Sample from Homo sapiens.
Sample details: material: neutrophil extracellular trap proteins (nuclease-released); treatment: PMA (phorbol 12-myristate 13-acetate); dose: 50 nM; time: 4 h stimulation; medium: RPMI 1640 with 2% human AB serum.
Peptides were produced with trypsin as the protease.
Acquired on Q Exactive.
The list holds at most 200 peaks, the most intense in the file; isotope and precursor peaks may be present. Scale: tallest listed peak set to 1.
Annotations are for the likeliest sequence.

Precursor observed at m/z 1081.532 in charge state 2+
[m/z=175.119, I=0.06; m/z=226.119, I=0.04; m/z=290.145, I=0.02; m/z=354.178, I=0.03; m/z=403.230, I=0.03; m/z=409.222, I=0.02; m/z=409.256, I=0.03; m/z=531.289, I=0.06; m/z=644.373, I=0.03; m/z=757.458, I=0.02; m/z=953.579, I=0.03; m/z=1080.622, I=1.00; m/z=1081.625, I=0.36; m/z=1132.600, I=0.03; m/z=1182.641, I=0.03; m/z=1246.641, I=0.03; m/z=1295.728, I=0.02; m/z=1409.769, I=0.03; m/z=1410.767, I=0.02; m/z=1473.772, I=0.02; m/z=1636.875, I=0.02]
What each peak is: 175.12 -> y1+ +R; 290.15 -> y2+ +D; 403.23 -> y3+ +L; 531.29 -> y4+ +Q; 644.37 -> y5+ +L; 757.46 -> y6+ +L; 1132.60 -> y9+ +DLM[Oxidation]; 1246.64 -> y10+ +N; 1473.77 -> y12+ +NL; 953.58 -> y8-CH4SO+; 1182.64 -> y10-CH4SO+; 1295.73 -> y11-CH4SO+; 1409.77 -> y12-CH4SO+; 226.12 -> internal PQ; 354.18 -> internal PQQ; 1410.77 -> y12-CH4SO+ isotope
Proposed peptides:
1. GYDPQQNLNDLM[Oxidation]LLQLDR (confidence 99%)
Explained intensity: 27%; Protein: Azurocidin (AZU1, P20160); Protein's organism: Homo sapiens; Peptide ends: one end was not made by the enzyme